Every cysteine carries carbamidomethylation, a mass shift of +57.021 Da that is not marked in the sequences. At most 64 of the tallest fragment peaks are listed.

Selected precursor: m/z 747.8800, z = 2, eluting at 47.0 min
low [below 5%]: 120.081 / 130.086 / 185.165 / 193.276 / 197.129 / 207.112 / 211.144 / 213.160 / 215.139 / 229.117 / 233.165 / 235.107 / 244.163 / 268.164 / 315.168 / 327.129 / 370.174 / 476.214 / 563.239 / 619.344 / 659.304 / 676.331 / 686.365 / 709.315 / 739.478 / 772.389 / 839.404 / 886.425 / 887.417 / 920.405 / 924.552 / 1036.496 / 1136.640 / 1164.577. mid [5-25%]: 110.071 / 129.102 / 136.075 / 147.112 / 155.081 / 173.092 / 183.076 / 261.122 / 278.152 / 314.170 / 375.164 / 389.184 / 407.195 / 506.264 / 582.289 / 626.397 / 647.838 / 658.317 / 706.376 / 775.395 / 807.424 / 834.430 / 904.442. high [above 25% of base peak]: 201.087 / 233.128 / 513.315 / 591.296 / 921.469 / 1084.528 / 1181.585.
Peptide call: EALPYNTSLVEMK
Assignment confidence: 99%
Chemical formula: C66H107N15O22S; Monoisotopic mass: 1493.7436 Da; Precursor mass error: +1.2 ppm; Protein: Tropomodulin-1 (TMOD1, P28289); Position in protein: 274-286; Species: Homo sapiens; Residues the ladder does not order: E1-A2
Annotated peaks:
| m/z | ion |
|---|---|
| 147.112 | y1 |
| 278.152 | y2 |
| 407.195 | y3 |
| 506.264 | y4 |
| 619.344 | y5 |
| 706.376 | y6 |
| 807.424 | y7 |
| 921.469 | y8 |
| 1084.528 | y9 |
| 1181.585 | y10 |
| 591.296 | y10²⁺ |
| 647.838 | y11²⁺ |
| 201.087 | b2 |
| 314.170 | b3 |
| 129.102 | y1-H2O |
| 130.086 | y1-NH3 |
| 389.184 | y3-H2O |
| 904.442 | y8-NH3 |
| 582.289 | y10-H2O²⁺ |
| 183.076 | b2-H2O |
| 173.092 | a2 |
| 185.165 | LV-CO internal |
| 211.144 | LP internal |
| 213.160 | LV internal |
| 229.117 | VE internal |
| 233.128 | PY-CO internal |
| 261.122 | PY internal |
| 375.164 | PYN internal |
| 476.214 | PYNT internal |
| 676.331 | PYNTSL internal |
| 136.075 | immonium Y |
Further peaks fit a co-eluting peptide: ELDPDNALLPAGLR, 2+, precursor 747.40. Ions: y5 513.315, y6 626.397, y7 739.478, y11 1136.640

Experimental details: Taxon: Homo sapiens. MS/MS fragmentation: HCD.